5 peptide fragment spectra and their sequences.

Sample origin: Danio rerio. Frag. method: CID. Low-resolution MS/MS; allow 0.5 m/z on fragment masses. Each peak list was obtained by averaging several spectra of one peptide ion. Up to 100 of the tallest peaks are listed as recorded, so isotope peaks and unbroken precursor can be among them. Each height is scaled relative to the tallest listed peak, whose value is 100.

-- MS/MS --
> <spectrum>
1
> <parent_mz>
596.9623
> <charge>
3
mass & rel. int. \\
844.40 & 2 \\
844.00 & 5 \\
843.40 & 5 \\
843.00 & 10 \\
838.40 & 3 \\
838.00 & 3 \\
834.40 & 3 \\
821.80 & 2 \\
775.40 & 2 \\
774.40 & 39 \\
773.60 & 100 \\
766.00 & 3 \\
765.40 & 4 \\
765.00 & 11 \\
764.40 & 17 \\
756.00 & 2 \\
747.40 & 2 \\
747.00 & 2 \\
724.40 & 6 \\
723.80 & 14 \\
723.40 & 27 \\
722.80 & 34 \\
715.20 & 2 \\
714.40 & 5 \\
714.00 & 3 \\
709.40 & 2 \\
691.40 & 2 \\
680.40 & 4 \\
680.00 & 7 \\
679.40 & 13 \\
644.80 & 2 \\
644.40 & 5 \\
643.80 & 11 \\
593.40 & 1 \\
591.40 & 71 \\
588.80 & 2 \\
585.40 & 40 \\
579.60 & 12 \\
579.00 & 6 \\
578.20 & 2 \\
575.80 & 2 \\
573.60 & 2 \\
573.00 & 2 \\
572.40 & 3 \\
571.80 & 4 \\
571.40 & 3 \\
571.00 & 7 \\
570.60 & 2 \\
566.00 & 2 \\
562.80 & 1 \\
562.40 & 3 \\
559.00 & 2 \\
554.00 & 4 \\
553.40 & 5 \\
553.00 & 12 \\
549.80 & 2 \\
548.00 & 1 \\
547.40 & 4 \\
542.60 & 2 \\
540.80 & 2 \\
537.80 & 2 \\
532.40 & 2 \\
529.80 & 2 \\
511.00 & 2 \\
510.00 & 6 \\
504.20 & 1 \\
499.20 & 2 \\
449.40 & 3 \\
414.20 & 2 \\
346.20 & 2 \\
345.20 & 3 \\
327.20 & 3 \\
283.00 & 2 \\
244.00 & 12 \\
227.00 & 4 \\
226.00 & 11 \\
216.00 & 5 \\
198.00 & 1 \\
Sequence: NETSATQHQTIESSKK, 99%
Theoretical neutral mass: 1787.8650 Da; Order not fixed by the main ion series: T6-Q9, I11-E12, S13-K16
Peak labels:
* 449.40 = y4
* 643.80 = y11++
* 679.40 = y12++
* 722.80 = y13++
* 773.60 = y14++
* 838.00 = y15++
* 244.00 = b2
* 499.20 = b9++
* 549.80 = b10++
* 764.40 = y14-H2O++
* 226.00 = b2-H2O
* 591.40 = precursor-H2O+++

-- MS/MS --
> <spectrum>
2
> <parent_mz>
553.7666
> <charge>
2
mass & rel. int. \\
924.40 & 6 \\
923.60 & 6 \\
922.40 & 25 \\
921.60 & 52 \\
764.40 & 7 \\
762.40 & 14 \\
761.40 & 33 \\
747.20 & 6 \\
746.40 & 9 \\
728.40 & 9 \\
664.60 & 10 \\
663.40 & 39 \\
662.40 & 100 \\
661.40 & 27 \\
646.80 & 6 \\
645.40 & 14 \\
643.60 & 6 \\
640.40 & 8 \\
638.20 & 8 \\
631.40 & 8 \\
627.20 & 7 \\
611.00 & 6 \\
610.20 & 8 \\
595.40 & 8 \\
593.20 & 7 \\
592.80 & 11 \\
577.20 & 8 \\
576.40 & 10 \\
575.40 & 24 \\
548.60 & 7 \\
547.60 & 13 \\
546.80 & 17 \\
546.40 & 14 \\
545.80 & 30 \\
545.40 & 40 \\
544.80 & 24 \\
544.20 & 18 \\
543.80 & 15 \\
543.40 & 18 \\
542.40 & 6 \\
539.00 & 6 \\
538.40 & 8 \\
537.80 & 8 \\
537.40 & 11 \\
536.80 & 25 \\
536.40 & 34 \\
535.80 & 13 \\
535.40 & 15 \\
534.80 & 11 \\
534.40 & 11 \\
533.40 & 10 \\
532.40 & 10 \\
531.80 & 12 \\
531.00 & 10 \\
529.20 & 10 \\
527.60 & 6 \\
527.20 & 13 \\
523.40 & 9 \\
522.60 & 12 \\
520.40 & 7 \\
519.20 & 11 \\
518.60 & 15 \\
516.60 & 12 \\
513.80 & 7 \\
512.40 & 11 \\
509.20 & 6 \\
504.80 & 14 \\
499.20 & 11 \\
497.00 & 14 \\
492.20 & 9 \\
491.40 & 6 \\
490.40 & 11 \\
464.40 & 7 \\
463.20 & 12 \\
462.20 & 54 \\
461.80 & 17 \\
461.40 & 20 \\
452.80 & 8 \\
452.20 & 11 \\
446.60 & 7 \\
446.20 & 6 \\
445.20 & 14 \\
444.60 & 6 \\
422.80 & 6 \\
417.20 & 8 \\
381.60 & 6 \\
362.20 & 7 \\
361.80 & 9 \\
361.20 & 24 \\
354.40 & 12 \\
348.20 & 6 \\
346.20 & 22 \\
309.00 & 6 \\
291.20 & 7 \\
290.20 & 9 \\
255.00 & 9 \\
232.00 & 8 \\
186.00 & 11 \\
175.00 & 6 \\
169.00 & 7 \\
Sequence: GQC(+57.02)VSITADR, 99%
Theoretical neutral mass: 1105.5186 Da; Order not fixed by the main ion series: G1-Q2
Peak labels:
* 175.00 = y1
* 290.20 = y2
* 361.20 = y3
* 462.20 = y4
* 575.40 = y5
* 662.40 = y6
* 761.40 = y7
* 921.60 = y8
* 461.40 = y8++
* 186.00 = b2
* 346.20 = b3
* 445.20 = b4
* 532.40 = b5
* 746.40 = b7
* 169.00 = b2-NH3
* 627.20 = b6-H2O
* 728.40 = b7-H2O
* 417.20 = a4
* 645.40 = b6 or y6-NH3
* 544.80 = precursor-H2O++
* 463.20 = y4 isotope
* 576.40 = y5 isotope
* 663.40 = y6 isotope
* 762.40 = y7 isotope
* 922.40 = y8 isotope

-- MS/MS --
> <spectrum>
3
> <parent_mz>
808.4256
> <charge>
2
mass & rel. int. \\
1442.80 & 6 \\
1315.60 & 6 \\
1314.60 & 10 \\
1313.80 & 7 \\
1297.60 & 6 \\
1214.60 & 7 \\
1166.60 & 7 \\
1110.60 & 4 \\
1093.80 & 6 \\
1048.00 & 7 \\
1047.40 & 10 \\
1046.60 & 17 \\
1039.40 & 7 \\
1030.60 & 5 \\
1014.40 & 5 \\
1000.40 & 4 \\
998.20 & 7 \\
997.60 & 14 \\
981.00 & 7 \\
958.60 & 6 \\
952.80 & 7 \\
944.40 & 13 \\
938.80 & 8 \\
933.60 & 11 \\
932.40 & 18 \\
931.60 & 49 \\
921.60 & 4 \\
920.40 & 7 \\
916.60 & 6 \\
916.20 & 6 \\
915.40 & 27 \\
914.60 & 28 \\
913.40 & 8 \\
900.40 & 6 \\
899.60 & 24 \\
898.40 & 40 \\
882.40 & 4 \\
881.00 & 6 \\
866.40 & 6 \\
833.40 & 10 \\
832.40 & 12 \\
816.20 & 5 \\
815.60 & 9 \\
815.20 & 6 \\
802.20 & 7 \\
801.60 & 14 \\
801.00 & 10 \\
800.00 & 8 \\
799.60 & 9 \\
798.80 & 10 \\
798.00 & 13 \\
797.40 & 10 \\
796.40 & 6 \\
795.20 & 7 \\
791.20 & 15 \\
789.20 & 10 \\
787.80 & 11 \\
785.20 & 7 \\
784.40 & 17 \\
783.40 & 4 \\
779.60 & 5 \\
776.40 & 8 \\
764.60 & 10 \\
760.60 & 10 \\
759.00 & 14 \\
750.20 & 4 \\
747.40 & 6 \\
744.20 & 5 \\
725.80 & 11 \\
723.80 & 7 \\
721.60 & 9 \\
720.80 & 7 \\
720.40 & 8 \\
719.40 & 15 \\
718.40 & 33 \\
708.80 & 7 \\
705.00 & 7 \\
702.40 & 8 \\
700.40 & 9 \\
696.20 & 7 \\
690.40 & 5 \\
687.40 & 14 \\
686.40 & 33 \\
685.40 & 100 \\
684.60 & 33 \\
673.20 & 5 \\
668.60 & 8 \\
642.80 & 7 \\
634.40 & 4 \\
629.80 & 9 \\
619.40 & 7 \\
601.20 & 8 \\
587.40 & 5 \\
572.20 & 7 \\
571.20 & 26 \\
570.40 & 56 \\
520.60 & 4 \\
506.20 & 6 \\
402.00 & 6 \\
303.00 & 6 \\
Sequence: GGYVELVNVDPAVQR, 99%
Theoretical neutral mass: 1614.8366 Da; Order not fixed by the main ion series: G1-E5, P11-A12, Q14-R15
Peak labels:
* 570.40 = y5
* 685.40 = y6
* 784.40 = y7
* 898.40 = y8
* 997.60 = y9
* 1110.60 = y10
* 506.20 = b5
* 619.40 = b6
* 718.40 = b7
* 832.40 = b8
* 931.60 = b9
* 1046.60 = b10
* 1214.60 = b12
* 1313.80 = b13
* 601.20 = b6-H2O
* 700.40 = b7-H2O
* 913.40 = b9-H2O
* 914.60 = b9-NH3
* 690.40 = a7
* 686.40 = y6 isotope
* 719.40 = b7 isotope
* 899.60 = y8 isotope
* 932.40 = b9 isotope
* 1047.40 = b10 isotope

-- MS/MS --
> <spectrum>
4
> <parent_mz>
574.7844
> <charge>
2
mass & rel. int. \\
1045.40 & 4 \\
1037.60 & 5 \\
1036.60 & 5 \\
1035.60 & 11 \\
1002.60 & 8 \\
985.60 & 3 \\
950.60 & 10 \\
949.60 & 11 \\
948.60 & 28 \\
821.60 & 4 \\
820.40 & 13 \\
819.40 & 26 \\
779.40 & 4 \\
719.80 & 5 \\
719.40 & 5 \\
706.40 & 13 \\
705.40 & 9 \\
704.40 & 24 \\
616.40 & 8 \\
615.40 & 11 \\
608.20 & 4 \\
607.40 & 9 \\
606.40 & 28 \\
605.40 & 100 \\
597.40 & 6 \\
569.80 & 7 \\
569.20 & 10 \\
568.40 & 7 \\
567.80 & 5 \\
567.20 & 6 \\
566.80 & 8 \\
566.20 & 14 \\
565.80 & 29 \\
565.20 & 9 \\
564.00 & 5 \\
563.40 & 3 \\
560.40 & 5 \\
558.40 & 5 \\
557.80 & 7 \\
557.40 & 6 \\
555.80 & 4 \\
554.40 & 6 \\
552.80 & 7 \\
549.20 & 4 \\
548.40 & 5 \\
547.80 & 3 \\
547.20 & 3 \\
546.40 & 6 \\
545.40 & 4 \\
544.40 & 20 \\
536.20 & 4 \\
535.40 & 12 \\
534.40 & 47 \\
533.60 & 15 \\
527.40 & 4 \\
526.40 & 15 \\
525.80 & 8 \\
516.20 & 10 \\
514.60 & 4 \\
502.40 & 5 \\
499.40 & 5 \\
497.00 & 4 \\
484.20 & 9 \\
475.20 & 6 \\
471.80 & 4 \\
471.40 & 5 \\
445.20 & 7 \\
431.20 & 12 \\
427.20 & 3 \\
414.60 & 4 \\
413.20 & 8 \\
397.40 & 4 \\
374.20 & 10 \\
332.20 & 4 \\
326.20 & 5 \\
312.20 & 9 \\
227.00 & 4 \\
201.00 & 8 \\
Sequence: ISEDVAC(+57.02)NLK, 99%
Theoretical neutral mass: 1147.5543 Da; Order not fixed by the main ion series: N8-L9
Peak labels:
* 374.20 = y3
* 534.40 = y4
* 605.40 = y5
* 704.40 = y6
* 819.40 = y7
* 948.60 = y8
* 1035.60 = y9
* 445.20 = b4
* 544.40 = b5
* 615.40 = b6
* 1002.60 = b9
* 312.20 = b3-H2O
* 427.20 = b4-H2O
* 526.40 = b5-H2O
* 597.40 = b6-H2O
* 985.60 = b9-NH3
* 565.80 = precursor-H2O++
* 527.40 = b5-H2O isotope
* 535.40 = y4 isotope
* 545.40 = b5 isotope
* 606.40 = y5 isotope
* 705.40 = y6 isotope
* 820.40 = y7 isotope
* 949.60 = y8 isotope
* 1036.60 = y9 isotope

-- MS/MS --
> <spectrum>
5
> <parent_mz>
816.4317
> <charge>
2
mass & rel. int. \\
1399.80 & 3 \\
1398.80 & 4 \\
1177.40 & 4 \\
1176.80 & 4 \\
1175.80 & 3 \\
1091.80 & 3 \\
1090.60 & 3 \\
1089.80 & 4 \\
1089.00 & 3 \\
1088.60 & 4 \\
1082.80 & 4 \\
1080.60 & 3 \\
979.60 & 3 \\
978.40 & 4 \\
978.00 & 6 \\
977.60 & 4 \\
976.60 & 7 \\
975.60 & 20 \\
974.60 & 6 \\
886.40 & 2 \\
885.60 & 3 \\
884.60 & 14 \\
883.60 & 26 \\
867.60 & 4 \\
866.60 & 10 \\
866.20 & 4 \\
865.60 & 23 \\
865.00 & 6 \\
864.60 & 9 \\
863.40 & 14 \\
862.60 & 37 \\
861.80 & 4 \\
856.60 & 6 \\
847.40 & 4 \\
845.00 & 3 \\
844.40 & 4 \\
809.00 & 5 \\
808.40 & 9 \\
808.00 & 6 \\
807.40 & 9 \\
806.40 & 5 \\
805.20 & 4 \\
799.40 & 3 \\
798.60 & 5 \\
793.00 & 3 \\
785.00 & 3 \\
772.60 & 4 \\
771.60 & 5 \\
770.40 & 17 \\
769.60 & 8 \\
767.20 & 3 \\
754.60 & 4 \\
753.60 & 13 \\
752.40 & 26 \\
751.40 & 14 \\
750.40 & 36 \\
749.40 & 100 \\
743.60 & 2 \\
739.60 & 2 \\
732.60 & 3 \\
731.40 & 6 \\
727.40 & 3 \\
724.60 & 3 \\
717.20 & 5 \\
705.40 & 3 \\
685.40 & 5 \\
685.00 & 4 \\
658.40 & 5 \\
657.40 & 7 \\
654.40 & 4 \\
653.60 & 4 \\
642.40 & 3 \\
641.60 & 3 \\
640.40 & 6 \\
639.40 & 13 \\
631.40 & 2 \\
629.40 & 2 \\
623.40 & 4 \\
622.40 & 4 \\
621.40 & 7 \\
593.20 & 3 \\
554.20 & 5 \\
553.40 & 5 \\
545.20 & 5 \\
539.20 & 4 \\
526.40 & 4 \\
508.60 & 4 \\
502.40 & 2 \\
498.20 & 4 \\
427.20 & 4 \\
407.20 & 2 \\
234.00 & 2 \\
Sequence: EDVLSLLLPVM(+15.99)GDSK, 99%
Theoretical neutral mass: 1630.8488 Da; Order not fixed by the main ion series: E1-S5, P9-V10, M11-D13, S14-K15
Peak labels:
* 553.40 = y5
* 749.40 = y7
* 862.60 = y8
* 975.60 = y9
* 1088.60 = y10
* 657.40 = b6
* 770.40 = b7
* 883.60 = b8
* 1398.80 = b13
* 731.40 = y7-H2O
* 844.40 = y8-H2O
* 526.40 = b5-H2O
* 639.40 = b6-H2O
* 865.60 = b8-H2O
* 629.40 = a6
* 752.40 = b7-H2O or y14++
* 807.40 = precursor-H2O++
* 732.60 = y7-H2O isotope
* 750.40 = y7 isotope
* 771.60 = b7 isotope
* 863.40 = y8 isotope
* 884.60 = b8 isotope
* 976.60 = y9 isotope
* 1399.80 = b13 isotope